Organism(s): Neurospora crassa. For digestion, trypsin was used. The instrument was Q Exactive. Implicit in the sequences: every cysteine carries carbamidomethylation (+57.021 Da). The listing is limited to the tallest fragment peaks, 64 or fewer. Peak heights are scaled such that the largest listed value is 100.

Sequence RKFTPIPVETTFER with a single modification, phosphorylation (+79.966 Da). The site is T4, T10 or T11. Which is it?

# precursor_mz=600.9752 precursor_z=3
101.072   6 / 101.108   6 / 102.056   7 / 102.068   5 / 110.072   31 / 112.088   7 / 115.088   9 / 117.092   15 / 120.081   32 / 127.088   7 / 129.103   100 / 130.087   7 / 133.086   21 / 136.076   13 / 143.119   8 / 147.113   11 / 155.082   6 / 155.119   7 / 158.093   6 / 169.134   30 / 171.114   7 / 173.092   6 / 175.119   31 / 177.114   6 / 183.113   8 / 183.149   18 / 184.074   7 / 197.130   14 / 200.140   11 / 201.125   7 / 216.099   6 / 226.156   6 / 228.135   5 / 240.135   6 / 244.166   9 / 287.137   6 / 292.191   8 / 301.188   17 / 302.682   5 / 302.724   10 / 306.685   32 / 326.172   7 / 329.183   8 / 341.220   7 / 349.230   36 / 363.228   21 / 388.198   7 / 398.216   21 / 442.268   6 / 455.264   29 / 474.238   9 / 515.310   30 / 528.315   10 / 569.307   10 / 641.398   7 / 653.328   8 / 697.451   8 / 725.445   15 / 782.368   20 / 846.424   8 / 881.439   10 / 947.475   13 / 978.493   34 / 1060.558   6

Ion evidence (y6 at 782.368, y7 at 881.439 and y8 at 978.493) fits T4, not T10. The fragment evidence, y6 at 782.368, y7 at 881.439 and y8 at 978.493, agrees with T4 but not with T11. It is on T4, making the peptide RKFT(ph)PIPVETTFER.

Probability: 0.99
Labelled peaks: 101.108 is imm. K, 102.056 is imm. E, 112.088 is imm. R-17, 120.081 is imm. F, 158.093 is y1-17, 175.119 is y1, 287.137 is y2-17, 306.685 is b5-98^2, 326.172 is int. PVE, 363.228 is b6-98^2, 515.310 is b4-98, 653.328 is y5, 725.445 is b6-98, 782.368 is y6, 881.439 is y7, 978.493 is y8